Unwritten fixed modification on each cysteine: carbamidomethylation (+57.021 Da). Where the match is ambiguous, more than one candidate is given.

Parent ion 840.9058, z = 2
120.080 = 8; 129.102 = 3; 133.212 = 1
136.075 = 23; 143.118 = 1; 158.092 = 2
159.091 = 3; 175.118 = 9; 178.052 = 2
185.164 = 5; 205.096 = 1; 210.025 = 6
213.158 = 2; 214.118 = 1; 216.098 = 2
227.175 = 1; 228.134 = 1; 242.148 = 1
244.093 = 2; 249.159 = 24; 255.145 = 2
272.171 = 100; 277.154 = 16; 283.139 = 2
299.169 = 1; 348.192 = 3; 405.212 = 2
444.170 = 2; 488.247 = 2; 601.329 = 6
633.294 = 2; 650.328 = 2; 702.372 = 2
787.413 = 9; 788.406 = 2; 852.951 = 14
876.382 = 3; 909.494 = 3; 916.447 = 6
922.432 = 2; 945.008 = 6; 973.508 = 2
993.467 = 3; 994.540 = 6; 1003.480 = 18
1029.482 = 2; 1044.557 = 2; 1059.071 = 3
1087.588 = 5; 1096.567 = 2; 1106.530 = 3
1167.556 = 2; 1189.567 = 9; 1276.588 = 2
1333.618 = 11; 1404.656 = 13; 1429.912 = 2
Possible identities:
#1 LYAGSWSEWITDPR, probability 99%
Formula: C78H109N19O23
Monoisotopic mass: 1679.7944 Da
Precursor error: +1.6 ppm
Intensity explained: 72%
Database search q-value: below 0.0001
Measured neutral mass: 1679.797 Da
Identified fragments: 136.075 imm Y; 158.092 y1-NH3; 159.091 imm W; 175.118 y1; 216.098 int. AGS; 249.159 a2; 255.145 y2-NH3; 272.171 y2; 277.154 b2; 348.192 b3; 405.212 b4; 488.247 y4; 601.329 y5; 787.413 y6; 876.382 b8-H2O; 916.447 y7; 1003.480 y8; 1189.567 y9; 1276.588 y10; 1333.618 y11; 1404.656 y12

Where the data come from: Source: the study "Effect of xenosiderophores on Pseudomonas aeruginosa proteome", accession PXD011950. Species of origin: Pseudomonas aeruginosa PAO1. Conditions of this sample: strain: PAO1; material: cell lysate; medium: iron-starvation medium. Enzyme used for proteolysis: trypsin. For these measurements the instrument was Q Exactive.